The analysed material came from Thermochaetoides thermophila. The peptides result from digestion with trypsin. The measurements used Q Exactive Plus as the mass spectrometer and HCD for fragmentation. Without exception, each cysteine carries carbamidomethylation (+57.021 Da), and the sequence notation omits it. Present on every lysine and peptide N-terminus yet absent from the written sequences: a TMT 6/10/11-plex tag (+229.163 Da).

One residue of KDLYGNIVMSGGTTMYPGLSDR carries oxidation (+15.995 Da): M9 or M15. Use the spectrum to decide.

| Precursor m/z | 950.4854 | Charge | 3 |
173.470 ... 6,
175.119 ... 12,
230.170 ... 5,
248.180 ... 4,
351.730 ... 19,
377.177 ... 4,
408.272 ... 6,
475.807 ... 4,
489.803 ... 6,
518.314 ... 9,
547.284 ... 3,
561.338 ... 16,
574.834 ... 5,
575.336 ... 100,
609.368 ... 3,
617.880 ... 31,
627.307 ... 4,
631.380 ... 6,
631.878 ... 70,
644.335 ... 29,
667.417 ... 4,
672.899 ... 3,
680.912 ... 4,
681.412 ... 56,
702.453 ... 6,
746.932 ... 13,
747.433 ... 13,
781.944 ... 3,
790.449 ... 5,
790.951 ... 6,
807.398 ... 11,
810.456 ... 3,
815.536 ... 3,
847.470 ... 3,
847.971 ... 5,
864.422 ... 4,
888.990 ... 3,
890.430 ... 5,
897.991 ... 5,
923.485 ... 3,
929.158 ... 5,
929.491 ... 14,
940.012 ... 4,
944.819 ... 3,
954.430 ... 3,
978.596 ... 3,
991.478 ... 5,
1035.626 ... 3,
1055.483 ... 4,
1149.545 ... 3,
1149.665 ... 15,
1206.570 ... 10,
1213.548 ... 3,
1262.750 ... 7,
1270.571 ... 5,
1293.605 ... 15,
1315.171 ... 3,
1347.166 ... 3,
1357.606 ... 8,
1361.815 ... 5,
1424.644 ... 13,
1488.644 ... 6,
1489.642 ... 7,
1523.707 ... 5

The signal assigned to b9++ at 746.932, b13++ at 897.991 and y13 at 1357.606 is compatible with M15 and not with M9. M15 carries the modification: KDLYGNIVMSGGTTM[Oxidation]YPGLSDR.

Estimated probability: 0.99
Marked peaks: y1 (175.119), y3 (377.177), y5 (547.284), y6 (644.335), y7 (807.398), y8 (954.430), y9 (1055.483), y11 (1213.548), y12 (1270.571), y13 (1357.606), y14 (1488.644), b2 (702.453), b2++ (351.730), b3 (815.536), b3++ (408.272), b4 (978.596), b4++ (489.803), b5 (1035.626), b5++ (518.314), b6 (1149.665), b6++ (575.336), b7 (1262.750), b7++ (631.878), b8 (1361.815), b8++ (681.412), b9++ (746.932), b10++ (790.449), b12++ (847.470), b13++ (897.991), y6-NH3 (627.307), y8-CH4SO (890.430), y9-CH4SO (991.478), y11-CH4SO (1149.545), y12-CH4SO (1206.570), y13-CH4SO (1293.605), y14-CH4SO (1424.644), y15-CH4SO (1523.707), b8-NH3++ (672.899), b13-H2O++ (888.990), b14-NH3++ (940.012), precursor-CH4SO+++ (929.158), precursor-NH3+++ (944.819), cleaved tag (230.170), b9++ isotope (747.433), b10++ isotope (790.951), b12++ isotope (847.971), precursor-CH4SO+++ isotope (929.491), y14 isotope (1489.642)